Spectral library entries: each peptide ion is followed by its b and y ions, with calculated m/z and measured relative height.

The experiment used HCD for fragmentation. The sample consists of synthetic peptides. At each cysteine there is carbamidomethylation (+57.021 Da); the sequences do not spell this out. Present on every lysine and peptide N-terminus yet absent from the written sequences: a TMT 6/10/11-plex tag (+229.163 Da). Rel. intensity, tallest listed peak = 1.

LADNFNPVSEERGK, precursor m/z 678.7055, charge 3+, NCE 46
295.203;0.24 [y(3)++],343.254;0.84 [b(1)]
359.724;0.28 [y(4)++],376.276;0.36 [y(1)]
414.291;0.41 [b(2)],424.245;0.02 [y(5)++]
433.297;0.67 [y(2)],467.761;0.04 [y(6)++]
529.318;1.00 [b(3)],565.822;0.17 [y(8)++]
589.398;0.09 [y(3)],622.843;0.04 [y(9)++]
643.361;0.83 [b(4)],696.378;0.02 [y(10)++]
718.441;0.09 [y(4)],753.399;0.06 [y(11)++]
790.430;0.27 [b(5)],846.431;0.01 [y(13)++]
847.484;0.03 [y(5)],904.473;0.30 [b(6)]
934.516;0.10 [y(6)],1001.525;0.02 [b(7)]
1033.584;0.05 [y(7)],1100.594;0.01 [b(8)]
1130.637;0.17 [y(8)],1244.680;0.03 [y(9)]

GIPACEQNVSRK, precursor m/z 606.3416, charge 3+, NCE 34
287.192;0.88 [b(1)],359.742;0.03 [y(4)++]
376.276;0.51 [y(1)],400.276;1.00 [b(2)]
416.764;0.04 [y(5)++],480.793;0.23 [y(6)++]
497.328;0.06 [b(3)],545.314;0.03 [y(7)++]
568.366;0.52 [b(4)],619.409;0.05 [y(3)]
625.330;0.11 [y(8)++],660.848;0.06 [y(9)++]
709.375;0.89 [y(10)++],718.477;0.03 [y(4)]
721.375;0.04 [b(11)++],728.396;0.20 [b(5)]
765.917;0.04 [y(11)++],857.439;0.18 [b(6)]
960.579;0.05 [y(6)],985.497;0.06 [b(7)]
1089.621;0.04 [y(7)],1099.540;0.12 [b(8)]
1249.652;0.09 [y(8)],1285.641;0.03 [b(10)]
1320.689;0.11 [y(9)],1417.742;0.20 [y(10)]

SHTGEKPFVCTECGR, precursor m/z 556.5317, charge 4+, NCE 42
175.119;0.19 [y(1)],227.634;0.33 [b(2)++]
232.140;0.13 [y(2)],278.158;0.28 [b(3)++]
306.669;0.25 [b(4)++],317.202;0.33 [b(1)]
366.882;0.76 [b(6)+++],371.190;0.39 [b(5)++]
392.171;0.48 [y(3)],399.233;0.23 [b(7)+++]
448.255;0.09 [b(8)+++],454.261;0.56 [b(2)]
521.214;0.30 [y(4)],549.819;1.00 [b(6)++]
555.309;0.05 [b(3)],598.345;0.05 [b(7)++]
612.330;0.08 [b(4)],622.261;0.45 [y(5)]
671.880;0.20 [b(8)++],721.414;0.05 [b(9)++]
741.373;0.18 [b(5)],741.873;0.03 [y(10)++]
782.292;0.57 [y(6)],834.905;0.03 [y(12)++]
881.360;0.18 [y(7)],1028.429;0.08 [y(8)]
1125.482;0.07 [y(9)]

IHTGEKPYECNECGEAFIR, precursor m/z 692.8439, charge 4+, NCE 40
175.119;0.33 [y(1)],240.660;0.10 [b(2)++]
288.203;0.10 [y(2)],291.184;0.08 [b(3)++]
319.695;0.09 [b(4)++],343.254;0.36 [b(1)]
375.566;0.28 [b(6)+++],384.216;0.13 [b(5)++]
407.917;0.10 [b(7)+++],435.271;0.16 [y(3)]
462.271;0.06 [b(8)+++],480.313;0.29 [b(2)]
505.285;0.10 [b(9)+++],506.309;0.46 [y(4)]
558.629;0.03 [b(10)+++],562.845;1.00 [b(6)++]
581.361;0.06 [b(3)],596.643;0.02 [b(11)+++]
611.371;0.04 [b(7)++],635.351;0.14 [y(5)]
638.382;0.04 [b(4)],639.657;0.02 [b(12)+++]
692.373;0.79 [y(6)],692.903;0.20 [b(8)++]
757.424;0.26 [b(9)++],767.425;0.18 [b(5)]
837.440;0.06 [b(10)++],852.403;0.54 [y(7)]
894.461;0.09 [b(11)++],958.982;0.04 [b(12)++]
981.446;0.15 [y(8)],1094.504;0.01 [y(16)++]
1095.489;0.09 [y(9)],1124.683;0.02 [b(6)]
1255.519;0.04 [y(10)],1384.562;0.02 [y(11)]

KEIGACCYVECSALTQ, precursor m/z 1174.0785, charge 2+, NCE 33
147.076;0.29 [y(1)],248.124;0.44 [y(2)]
361.208;0.07 [y(3)],587.428;0.20 [b(1)]
716.471;0.27 [b(2)],720.873;0.80 [b(8)++]
770.407;0.96 [b(9)++],829.555;0.22 [b(3)]
834.928;1.00 [b(10)++],886.576;0.09 [b(4)]
914.943;0.44 [b(11)++],957.613;0.23 [b(5)]
958.459;0.44 [b(12)++],993.978;0.52 [b(13)++]
1117.644;0.09 [b(6)],1277.675;0.08 [b(7)]
1440.738;0.17 [b(8)],1539.806;0.12 [b(9)]
1668.849;0.10 [b(10)]

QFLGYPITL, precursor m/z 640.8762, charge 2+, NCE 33
132.102;0.04 [y(1)],233.150;0.42 [y(2)]
358.229;0.06 [b(1)],443.286;0.13 [y(4)]
505.297;0.08 [b(2)],618.381;0.10 [b(3)]
675.403;0.51 [b(4)],838.466;1.00 [b(5)]
935.519;0.04 [b(6)],1048.603;0.19 [b(7)]